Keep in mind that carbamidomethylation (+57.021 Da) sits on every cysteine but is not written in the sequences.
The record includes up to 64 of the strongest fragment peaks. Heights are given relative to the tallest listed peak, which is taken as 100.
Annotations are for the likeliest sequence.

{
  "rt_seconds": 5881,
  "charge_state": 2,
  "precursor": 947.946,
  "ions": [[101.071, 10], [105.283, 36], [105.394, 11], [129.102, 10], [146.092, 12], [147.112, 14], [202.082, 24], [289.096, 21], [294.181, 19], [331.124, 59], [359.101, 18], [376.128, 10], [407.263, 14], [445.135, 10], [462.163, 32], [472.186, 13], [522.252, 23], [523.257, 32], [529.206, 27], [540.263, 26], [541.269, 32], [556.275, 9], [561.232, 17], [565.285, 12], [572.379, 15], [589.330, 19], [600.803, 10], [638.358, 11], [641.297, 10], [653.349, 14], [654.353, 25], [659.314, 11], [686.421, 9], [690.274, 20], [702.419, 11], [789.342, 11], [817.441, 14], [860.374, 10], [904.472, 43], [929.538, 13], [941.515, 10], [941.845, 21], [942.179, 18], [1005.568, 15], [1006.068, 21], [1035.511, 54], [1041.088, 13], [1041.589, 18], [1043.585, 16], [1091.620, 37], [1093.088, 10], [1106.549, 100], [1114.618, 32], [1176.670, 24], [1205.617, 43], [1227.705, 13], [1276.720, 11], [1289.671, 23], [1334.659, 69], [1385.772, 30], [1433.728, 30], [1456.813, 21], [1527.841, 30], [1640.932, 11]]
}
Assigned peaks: 147.112 y1 | 589.330 y5 | 702.419 y6 | 817.441 y7 | 904.472 y8 | 1035.511 y9 | 1106.549 y10 | 1205.617 y11 | 1334.659 y12 | 1433.728 y13 | 202.082 b2 | 331.124 b3 | 462.163 b4 | 561.232 b5 | 690.274 b6 | 789.342 b7 | 860.374 b8 | 129.102 y1-H2O | 659.314 y12-NH3 2+ | 445.135 b4-NH3 | 101.071 imm Q
Best candidate: SNEMVEVAMSDISNQLK (99%)
Modified residues: none; Elemental formula: C77H131N21O30S2; Calculated mass: 1893.8812 Da; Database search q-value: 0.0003; Order taken from the database: S1-N2, S13-L16
Probable co-eluting peptide: QCSLGITAGQLAIAAGTIANSGVNPVTKK (3+), giving 289.096 b2 | 376.128 b3 | 572.379 y5 | 686.421 y6 | 929.538 y9 | 1043.585 y10 | 1114.618 y11 | 1227.705 y12 | 1385.772 y14 | 1456.813 y15 | 1527.841 y16 | 1640.932 y17

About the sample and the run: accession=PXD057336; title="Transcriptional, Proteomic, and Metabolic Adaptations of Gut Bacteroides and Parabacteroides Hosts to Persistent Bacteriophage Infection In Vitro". The proteins were cleaved with trypsin. Tandem mass spectra were obtained on Orbitrap Exploris 480 by means of HCD fragmentation.